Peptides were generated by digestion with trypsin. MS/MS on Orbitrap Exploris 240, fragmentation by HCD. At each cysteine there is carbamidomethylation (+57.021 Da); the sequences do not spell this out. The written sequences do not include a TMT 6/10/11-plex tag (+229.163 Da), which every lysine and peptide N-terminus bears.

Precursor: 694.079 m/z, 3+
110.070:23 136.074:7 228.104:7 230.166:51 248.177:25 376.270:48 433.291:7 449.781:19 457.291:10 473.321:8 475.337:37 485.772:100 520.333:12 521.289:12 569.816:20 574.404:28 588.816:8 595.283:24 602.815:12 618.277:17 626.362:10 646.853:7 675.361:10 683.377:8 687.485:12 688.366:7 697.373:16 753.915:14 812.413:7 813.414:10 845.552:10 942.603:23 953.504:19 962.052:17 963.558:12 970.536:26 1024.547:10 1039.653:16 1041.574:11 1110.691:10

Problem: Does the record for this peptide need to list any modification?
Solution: The answer is no.

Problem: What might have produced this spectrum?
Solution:
* VQLREDAPPGTLVVK (confidence 99%)

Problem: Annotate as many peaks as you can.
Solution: 376.270 [y1], 475.337 [y2], 574.404 [y3], 687.485 [y4], 845.552 [y6], 942.603 [y7], 1039.653 [y8], 520.333 [y8^2+], 1110.691 [y9], 457.291 [b2], 970.536 [b6], 485.772 [b6^2+], 1041.574 [b7], 521.289 [b7^2+], 569.816 [b8^2+], 646.853 [b10^2+], 697.373 [b11^2+], 753.915 [b12^2+], 953.504 [b6-NH3], 1024.547 [b7-NH3], 688.366 [b11-H2O^2+], 230.166 [cleaved tag]